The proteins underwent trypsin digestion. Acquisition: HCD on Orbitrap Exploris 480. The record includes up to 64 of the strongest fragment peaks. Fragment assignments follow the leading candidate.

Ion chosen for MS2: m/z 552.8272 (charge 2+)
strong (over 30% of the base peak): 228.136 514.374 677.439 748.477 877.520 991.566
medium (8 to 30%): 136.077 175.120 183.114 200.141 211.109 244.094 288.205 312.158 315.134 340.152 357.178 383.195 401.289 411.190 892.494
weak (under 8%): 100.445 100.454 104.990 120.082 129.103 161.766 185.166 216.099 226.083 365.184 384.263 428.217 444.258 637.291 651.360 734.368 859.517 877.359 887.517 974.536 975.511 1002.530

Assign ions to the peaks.
175.120 is y1; 288.205 is y2; 401.289 is y3; 514.374 is y4; 677.439 is y5; 748.477 is y6; 877.520 is y7; 991.566 is y8; 228.136 is b2; 357.178 is b3; 428.217 is b4; 384.263 is y3-NH3; 859.517 is y7-H2O; 974.536 is y8-NH3; 211.109 is b2-NH3; 340.152 is b3-NH3; 411.190 is b4-NH3; 200.141 is a2; 216.099 is int(NE-CO); 226.083 is int(NE-H2O); 244.094 is int(NE); 315.134 is int(NEA); 136.077 is Y immonium

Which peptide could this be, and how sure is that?
1. LNEAYLLLR [0.99]

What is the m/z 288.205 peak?
At m/z 288.205 the ion is y2, which denotes the last 2 residues (LR), charge 1+.

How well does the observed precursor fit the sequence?
Against the calculated m/z of 552.8242, the error is +5.4 ppm.